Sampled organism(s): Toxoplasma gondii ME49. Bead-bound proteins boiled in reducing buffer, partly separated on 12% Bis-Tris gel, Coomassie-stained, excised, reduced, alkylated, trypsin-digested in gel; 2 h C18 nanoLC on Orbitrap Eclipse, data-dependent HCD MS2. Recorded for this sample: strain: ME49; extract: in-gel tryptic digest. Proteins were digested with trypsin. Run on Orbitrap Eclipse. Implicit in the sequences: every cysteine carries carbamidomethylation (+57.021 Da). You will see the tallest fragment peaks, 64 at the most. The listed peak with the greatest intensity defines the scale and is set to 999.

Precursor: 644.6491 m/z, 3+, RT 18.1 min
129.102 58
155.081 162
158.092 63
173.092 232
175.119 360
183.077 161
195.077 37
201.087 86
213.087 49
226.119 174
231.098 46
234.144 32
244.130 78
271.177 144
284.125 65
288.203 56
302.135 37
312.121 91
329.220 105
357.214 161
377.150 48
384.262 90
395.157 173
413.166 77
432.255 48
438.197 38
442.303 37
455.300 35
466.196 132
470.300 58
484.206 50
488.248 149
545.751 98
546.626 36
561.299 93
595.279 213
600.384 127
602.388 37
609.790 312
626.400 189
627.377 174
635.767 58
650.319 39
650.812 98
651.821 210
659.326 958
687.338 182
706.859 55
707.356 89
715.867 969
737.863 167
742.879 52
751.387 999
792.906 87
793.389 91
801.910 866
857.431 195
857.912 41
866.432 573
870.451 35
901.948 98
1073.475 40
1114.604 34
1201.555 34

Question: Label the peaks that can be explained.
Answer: 432.255 = y3 +REK | 561.299 = y4 +E | 488.248 = y7++ +REE | 609.790 = y9++ +QD | 659.326 = y10++ +V | 715.867 = y11++ +I | 751.387 = y12++ +A | 801.910 = y13++ +T | 866.432 = y14++ +E | 901.948 = y15++ +A | 201.087 = b2 +EA | 129.102 = y1-H2O | 1201.555 = y9-NH3 | 650.319 = y10-H2O++ | 650.812 = y10-NH3++ | 706.859 = y11-H2O++ | 707.356 = y11-NH3++ | 742.879 = y12-NH3++ | 792.906 = y13-H2O++ | 793.389 = y13-NH3++ | 857.431 = y14-H2O++ | 857.912 = y14-NH3++ | 183.077 = b2-H2O | 312.121 = b3-H2O | 413.166 = b4-H2O | 484.206 = b5-H2O | 173.092 = a2 | 302.135 = a3 | 213.087 = internal-ET-H2O | 231.098 = internal-ET

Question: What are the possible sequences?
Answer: EAETAIVQDREEEREK (0.99)